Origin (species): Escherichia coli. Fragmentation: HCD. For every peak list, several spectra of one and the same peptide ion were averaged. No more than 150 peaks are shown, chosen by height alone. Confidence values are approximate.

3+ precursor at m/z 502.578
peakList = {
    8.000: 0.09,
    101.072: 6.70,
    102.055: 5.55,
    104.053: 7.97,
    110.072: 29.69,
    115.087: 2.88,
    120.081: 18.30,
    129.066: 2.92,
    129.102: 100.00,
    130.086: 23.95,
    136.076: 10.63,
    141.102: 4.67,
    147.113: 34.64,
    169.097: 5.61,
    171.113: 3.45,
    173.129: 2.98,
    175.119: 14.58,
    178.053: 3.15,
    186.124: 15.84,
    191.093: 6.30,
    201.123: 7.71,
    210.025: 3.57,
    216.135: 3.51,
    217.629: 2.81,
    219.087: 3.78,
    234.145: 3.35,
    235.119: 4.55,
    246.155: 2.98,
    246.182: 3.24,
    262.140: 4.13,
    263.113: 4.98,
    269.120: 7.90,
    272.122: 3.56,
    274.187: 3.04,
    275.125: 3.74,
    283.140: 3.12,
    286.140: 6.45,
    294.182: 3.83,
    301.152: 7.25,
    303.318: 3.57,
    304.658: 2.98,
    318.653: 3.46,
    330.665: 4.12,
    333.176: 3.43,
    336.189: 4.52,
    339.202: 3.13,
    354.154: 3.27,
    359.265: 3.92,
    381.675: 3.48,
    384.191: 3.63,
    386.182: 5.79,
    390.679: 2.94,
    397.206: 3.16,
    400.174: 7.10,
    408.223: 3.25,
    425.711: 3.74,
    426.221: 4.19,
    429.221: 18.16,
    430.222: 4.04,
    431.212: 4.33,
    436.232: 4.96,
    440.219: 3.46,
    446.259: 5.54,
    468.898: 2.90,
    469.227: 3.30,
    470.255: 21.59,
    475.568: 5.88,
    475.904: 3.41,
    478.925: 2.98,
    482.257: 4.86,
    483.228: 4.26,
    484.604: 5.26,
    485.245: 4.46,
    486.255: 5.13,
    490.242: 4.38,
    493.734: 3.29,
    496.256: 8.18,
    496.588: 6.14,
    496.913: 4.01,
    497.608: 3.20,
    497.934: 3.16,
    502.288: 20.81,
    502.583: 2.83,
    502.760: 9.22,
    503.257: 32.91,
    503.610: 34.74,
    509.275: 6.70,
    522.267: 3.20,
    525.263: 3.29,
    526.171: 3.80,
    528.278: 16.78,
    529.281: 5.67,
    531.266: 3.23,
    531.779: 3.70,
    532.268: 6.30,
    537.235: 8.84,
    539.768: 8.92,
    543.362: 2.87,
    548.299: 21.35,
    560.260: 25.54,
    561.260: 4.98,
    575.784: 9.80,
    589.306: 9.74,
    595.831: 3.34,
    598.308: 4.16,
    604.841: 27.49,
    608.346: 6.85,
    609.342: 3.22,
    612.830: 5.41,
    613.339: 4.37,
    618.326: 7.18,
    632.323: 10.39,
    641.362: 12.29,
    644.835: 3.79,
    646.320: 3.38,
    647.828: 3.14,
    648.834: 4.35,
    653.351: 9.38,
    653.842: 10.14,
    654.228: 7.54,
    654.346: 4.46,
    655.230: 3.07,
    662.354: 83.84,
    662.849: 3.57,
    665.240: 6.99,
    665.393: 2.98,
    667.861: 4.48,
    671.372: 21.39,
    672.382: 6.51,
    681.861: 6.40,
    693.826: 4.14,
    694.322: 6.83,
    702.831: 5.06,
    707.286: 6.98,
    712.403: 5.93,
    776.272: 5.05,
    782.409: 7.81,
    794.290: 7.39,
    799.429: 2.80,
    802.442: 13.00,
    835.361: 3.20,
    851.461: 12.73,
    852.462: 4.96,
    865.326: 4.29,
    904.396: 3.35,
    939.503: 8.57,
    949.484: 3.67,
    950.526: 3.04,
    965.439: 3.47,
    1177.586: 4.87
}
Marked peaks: {"101.07": "immonium Q", "104.05": "immonium M", "129.10": "y_1-H2O", "130.09": "y_1-NH3", "147.11": "y_1", "262.14": "y_2", "272.12": "b_5-NH3²⁺", "333.18": "y_3", "336.19": "y_6²⁺", "354.15": "b_6²⁺", "429.22": "b_4", "430.22": "b_4 iso1", "446.26": "y_4", "502.58": "parent³⁺", "532.27": "a_5", "560.26": "b_5", "561.26": "b_5 iso1", "671.37": "y_6", "672.38": "y_6 iso1", "782.41": "y_7-NH3", "799.43": "y_7", "835.36": "b_7"}
Sequences that fit: {"RTGNMM[Oxidation]QPQLADK": "95%"}
Formula: C60H104N20O21S2
Monoisotopic mass: 1504.7126 Da
Protein: Valine--tRNA ligase (valS, P07118)
Species: Escherichia coli